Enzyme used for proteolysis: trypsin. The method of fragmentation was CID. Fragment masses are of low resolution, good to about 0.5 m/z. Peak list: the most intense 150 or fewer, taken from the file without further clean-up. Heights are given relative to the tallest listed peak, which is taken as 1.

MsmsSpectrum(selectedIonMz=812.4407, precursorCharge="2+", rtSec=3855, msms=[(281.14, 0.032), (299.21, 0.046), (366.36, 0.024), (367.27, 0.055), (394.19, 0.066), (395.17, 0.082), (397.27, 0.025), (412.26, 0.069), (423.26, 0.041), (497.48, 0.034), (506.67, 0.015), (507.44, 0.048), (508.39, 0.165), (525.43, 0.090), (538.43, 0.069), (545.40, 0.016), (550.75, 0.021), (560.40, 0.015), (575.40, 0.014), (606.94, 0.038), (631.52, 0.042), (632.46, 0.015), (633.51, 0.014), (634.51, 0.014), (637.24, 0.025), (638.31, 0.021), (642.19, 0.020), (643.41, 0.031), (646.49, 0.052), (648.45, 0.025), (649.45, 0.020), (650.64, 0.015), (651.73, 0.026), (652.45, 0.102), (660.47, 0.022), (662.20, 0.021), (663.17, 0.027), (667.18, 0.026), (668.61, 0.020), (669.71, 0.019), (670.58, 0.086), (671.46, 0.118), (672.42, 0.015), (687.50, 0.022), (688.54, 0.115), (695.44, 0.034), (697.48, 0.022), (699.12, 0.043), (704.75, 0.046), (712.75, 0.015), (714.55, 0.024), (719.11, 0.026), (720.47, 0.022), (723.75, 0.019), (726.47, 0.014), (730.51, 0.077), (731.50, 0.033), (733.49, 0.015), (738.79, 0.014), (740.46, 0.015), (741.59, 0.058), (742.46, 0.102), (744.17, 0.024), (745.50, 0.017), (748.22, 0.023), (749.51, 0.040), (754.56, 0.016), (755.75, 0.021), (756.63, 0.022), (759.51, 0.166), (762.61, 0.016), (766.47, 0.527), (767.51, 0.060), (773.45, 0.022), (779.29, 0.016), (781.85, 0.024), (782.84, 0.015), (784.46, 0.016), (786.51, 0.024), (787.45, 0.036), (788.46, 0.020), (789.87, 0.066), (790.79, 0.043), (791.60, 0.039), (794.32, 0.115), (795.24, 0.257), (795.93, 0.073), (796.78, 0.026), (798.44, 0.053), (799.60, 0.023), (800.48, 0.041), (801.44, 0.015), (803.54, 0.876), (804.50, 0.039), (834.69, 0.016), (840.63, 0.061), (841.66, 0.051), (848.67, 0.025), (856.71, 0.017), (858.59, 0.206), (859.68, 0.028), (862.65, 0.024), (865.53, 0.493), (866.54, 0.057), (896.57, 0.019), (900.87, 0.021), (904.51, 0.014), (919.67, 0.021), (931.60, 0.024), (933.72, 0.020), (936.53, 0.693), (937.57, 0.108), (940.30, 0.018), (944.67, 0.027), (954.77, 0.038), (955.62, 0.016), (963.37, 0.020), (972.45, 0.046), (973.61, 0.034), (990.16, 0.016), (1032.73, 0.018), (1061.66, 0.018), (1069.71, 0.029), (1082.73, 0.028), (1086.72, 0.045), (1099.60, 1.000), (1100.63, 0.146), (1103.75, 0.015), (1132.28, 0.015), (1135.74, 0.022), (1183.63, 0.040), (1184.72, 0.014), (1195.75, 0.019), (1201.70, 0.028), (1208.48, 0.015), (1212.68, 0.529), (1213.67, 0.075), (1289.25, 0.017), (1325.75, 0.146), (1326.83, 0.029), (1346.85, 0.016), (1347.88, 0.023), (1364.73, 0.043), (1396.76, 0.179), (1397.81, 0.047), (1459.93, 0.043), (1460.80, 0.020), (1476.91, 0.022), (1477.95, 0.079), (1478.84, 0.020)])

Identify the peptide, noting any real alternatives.
1) QVAILYAVNNDYLK (confidence 99%)

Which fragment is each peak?
281.14: b3-H2O, 299.21: b3, 395.17: b4-NH3, 412.26: b4, 423.26: y3, 497.48: a5, 507.44: b5-H2O, 508.39: b5-NH3, 525.43: b5, 538.43: y4, 652.45: y5, 660.47: a6, 670.58: b6-H2O, 671.46: b6-NH3, 672.42: b6-NH3 isotope, 688.54: b6, 741.59: b7-H2O, 742.46: b7-NH3, 759.51: b7, 766.47: y6, 767.51: y6 isotope, 803.54: precursor-H2O 2+, 840.63: b8-H2O, 858.59: b8, 859.68: b8 isotope, 865.53: y7, 866.54: y7 isotope, 936.53: y8, 937.57: y8 isotope, 944.67: a9, 1069.71: b10-NH3, 1086.72: b10, 1099.60: y9, 1100.63: y9 isotope, 1183.63: b11-H2O, 1201.70: b11, 1212.68: y10, 1213.67: y10 isotope, 1325.75: y11, 1326.83: y11 isotope, 1364.73: b12, 1396.76: y12, 1397.81: y12 isotope

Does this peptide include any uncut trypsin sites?
None present.